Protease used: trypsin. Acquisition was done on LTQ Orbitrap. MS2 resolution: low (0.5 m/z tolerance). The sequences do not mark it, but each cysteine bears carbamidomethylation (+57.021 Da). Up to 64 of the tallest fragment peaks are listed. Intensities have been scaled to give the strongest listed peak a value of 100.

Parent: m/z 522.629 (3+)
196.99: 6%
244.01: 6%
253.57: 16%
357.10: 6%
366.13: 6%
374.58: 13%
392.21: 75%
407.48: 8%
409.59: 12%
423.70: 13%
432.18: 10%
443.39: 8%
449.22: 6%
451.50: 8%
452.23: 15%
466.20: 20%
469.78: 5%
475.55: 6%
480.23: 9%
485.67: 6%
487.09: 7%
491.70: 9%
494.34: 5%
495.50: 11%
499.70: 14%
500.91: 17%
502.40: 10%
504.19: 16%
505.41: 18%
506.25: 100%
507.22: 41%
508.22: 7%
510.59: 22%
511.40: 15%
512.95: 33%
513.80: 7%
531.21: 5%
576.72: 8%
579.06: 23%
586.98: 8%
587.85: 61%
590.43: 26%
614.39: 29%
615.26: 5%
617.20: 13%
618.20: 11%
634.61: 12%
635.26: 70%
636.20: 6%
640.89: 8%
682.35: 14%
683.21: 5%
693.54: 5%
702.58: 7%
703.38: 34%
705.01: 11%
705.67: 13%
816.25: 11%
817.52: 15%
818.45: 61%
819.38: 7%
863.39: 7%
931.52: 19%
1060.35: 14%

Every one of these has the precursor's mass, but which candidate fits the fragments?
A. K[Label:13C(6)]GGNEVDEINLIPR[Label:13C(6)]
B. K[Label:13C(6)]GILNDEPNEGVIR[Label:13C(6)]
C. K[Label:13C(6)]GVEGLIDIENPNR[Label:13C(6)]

Which one? C, K[Label:13C(6)]GVEGLIDIENPNR[Label:13C(6)].

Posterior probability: 0.99
Ions assigned: 506.25 [y4] | 392.21 [y3] | 635.26 [y5] | 818.45 [b8] | 587.85 [b11++] | 507.22 [y4 isotope] | 703.38 [b7] | 590.43 [b6] | 466.20 [b9++] | 931.52 [b9] | 253.57 [y4++] | 617.20 [y5-H2O] | 409.59 [b8++] | 432.18 [y7++] | 819.38 [b8 isotope] | 863.39 [y7] | 636.20 [y5 isotope] | 449.22 [a5] | 693.54 [b13++]